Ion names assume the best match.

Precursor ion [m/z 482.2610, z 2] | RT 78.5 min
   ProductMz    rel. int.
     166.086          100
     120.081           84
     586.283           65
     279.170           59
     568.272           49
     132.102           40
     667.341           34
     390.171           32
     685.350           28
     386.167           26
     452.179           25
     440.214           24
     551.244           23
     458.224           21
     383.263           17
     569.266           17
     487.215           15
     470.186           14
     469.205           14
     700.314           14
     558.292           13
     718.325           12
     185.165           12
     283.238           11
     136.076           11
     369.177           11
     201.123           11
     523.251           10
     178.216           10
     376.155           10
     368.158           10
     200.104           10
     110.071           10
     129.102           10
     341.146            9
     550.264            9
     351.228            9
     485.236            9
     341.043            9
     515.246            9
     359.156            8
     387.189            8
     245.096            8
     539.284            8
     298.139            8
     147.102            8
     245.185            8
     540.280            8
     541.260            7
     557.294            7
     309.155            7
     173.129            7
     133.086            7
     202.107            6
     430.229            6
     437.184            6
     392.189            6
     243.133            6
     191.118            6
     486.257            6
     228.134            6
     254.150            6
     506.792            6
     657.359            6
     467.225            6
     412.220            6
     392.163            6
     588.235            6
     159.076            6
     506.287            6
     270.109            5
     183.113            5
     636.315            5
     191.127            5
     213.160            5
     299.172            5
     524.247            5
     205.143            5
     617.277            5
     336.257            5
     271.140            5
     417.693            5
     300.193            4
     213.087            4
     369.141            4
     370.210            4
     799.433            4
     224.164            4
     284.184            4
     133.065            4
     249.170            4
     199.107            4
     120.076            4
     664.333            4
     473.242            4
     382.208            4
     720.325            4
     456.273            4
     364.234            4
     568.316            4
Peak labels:
- y1, 166.086
- y2, 279.170
- b2, 200.104
- b3, 271.140
- b4, 386.167
- b5, 487.215
- b6, 586.283
- b7, 685.350
- b4-H2O, 368.158
- b4-NH3, 369.141
- b5-H2O, 469.205
- b5-NH3, 470.186
- b6-H2O, 568.272
- b7-H2O, 667.341
- a6, 558.292
- a7, 657.359
- int TV-CO, 173.129
- int TV-H2O, 183.113
- int VI-CO, 185.165
- int TV, 201.123
- int VI, 213.160
- int TVV, 300.193
- int AADT, 359.156
- int ADTV, 387.189
- imm F, 120.081
ID: QAADTVVIF
Match confidence: 99%
Formula: C44H70N10O14 | Mass error: +0.2 ppm | Share of listed intensity explained: 48% | Cleavages seen: 7 of 8 | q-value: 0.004 | Taxon: Homo sapiens | Observed mass: 962.507 Da | Stretches of unproven order: Q1-A2

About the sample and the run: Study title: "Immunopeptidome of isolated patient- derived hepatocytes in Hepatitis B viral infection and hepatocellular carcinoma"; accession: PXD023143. Organism: Homo sapiens. Sample details: extract: HLA-I bound peptides (immunoprecipitation). Proteolytic digestion was not part of the sample preparation. Instrument = Orbitrap Fusion Lumos; fragmentation = HCD.